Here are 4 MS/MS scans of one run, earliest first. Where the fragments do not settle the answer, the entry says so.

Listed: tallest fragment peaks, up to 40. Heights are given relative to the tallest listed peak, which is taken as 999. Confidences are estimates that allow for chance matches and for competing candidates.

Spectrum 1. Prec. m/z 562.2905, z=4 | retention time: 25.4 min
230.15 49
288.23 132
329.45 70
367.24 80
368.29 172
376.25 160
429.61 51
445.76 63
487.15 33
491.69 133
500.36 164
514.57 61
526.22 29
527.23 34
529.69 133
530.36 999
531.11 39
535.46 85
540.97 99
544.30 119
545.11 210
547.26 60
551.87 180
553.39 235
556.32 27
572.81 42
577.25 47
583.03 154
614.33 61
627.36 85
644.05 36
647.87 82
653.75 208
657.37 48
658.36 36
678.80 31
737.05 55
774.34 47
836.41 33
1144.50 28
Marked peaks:
m/z 288.23: y2
m/z 500.36: y4
m/z 614.33: y5
m/z 774.34: y6
m/z 1144.50: y10
m/z 572.81: y10²⁺
m/z 678.80: y12²⁺
m/z 627.36: y15³⁺
m/z 367.24: b1
m/z 445.76: b4²⁺
m/z 551.87: b6²⁺
m/z 644.05: b8²⁺
m/z 737.05: b10²⁺
m/z 491.69: b10³⁺
m/z 545.11: b11³⁺
m/z 583.03: b12³⁺
m/z 653.75: b14³⁺
Best hit: [TMT6plex]-HPS[Dehydrated]K[TMT6plex]PDPSGEC[Carbamidomethyl]NPDLR - 85%
Intensity explained: 39%

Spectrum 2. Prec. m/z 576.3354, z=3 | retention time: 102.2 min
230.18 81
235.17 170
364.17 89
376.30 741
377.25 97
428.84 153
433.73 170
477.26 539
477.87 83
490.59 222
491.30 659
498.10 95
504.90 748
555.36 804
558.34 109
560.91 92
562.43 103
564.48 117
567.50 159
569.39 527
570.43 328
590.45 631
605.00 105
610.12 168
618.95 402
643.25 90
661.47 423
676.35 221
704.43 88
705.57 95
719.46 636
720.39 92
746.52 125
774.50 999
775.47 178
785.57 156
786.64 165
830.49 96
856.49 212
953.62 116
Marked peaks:
m/z 376.30: y1
m/z 491.30: y2
m/z 590.45: y3
m/z 719.46: y4
m/z 856.49: y5
m/z 428.84: y5²⁺
m/z 953.62: y6
m/z 477.26: y6²⁺
m/z 661.47: b4
m/z 774.50: b5
m/z 504.90: b7²⁺
m/z 569.39: b8²⁺
m/z 618.95: b9²⁺
m/z 676.35: b10²⁺ or y10²⁺
m/z 720.39: y4 M+1
m/z 775.47: b5 M+1
Best hit: [TMT6plex]-FIGNLPHEVDK[TMT6plex] - 99%
Intensity explained: 66%
Termini: one end was not made by the enzyme

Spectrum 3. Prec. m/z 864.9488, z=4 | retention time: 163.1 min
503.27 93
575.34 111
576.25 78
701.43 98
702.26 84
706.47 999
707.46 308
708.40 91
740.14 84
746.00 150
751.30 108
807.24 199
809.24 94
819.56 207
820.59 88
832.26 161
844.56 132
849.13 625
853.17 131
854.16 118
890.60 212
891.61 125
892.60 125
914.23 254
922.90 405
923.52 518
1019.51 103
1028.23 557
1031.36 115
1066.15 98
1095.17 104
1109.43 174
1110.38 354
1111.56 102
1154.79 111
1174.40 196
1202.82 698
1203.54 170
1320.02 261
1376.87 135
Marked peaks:
m/z 706.47: y6
m/z 819.56: y7
m/z 890.60: y8
m/z 1110.38: y10
m/z 807.24: y14²⁺
m/z 746.00: y20³⁺
m/z 832.26: y23³⁺
m/z 701.43: b5
m/z 809.24: b14²⁺
m/z 922.90: b16²⁺
m/z 1028.23: b18²⁺
m/z 1174.40: b20²⁺
m/z 1202.82: b21²⁺
m/z 1320.02: b23²⁺
m/z 1095.17: b29³⁺
m/z 707.46: y6 M+1
m/z 820.59: y7 M+1
m/z 891.61: y8 M+1
m/z 1111.56: y10 M+1
Best hit: [TMT6plex]-TTGIVM[Oxidation]DSGDGVTHT[Formyl]VPIYEGYALPHAILR - 15%; [TMT6plex]-TTGIVM[Oxidation]DS[Formyl]GDGVTHTVPIYEGYALPHAILR - 10%; [TMT6plex]-TTGIVM[Oxidation]DSGDGVT[Formyl]HTVPIYEGYALPHAILR - 5%
Localization is not certain.

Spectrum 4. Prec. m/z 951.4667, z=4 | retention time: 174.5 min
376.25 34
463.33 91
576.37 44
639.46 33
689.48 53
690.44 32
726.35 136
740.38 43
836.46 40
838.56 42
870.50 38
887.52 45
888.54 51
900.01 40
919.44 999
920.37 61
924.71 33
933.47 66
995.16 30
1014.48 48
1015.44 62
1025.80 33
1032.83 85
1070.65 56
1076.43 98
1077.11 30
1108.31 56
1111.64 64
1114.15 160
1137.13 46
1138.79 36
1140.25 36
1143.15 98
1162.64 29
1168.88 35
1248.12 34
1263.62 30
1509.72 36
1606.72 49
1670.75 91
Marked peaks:
m/z 376.25: y1
m/z 463.33: y2
m/z 576.37: y3
m/z 689.48: y4
m/z 1077.11: y29³⁺
m/z 1168.88: b19²⁺
m/z 1248.12: b21²⁺
m/z 838.56: y16-H2O²⁺
m/z 1143.15: y31-H2O³⁺
m/z 919.44: b6-H2O
m/z 920.37: b6-H2O M+1
Best hit: [TMT6plex]-ESESC[Carbamidomethyl]DC[Carbamidomethyl]LQ[Deamidated]GFQLTHSLGGGTGSGM[Oxidation]GTLLISK[TMT6plex] - 35%; [TMT6plex]-ESESC[Carbamidomethyl]DC[Carbamidomethyl]LQGFQ[Deamidated]LTHSLGGGTGSGM[Oxidation]GTLLISK[TMT6plex] - 30%; [TMT6plex]-ESESC[Carbamidomethyl]DC[Carbamidomethyl]LQGFQLTHSLGGGTGSGM[Oxidation]GTLLISK[TMT6plex] selected as M+1 - 15%

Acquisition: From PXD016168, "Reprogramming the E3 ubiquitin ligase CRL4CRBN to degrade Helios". Species: Homo sapiens. The sample: run type: fraction series; strain: Jurkat; material: cells; health: T-cell acute lymphoblastic leukemia cell line; time: 4 hours; tmt channels: vehicle (DMSO) x3, ALV1 1 µM, ALV2 1 µM; fraction: 7. Enzymatic digestion was performed using trypsin. For these measurements the instrument was Orbitrap Fusion Lumos and fragmentation was done by CID. Fragment m/z values are accurate only to about 0.5.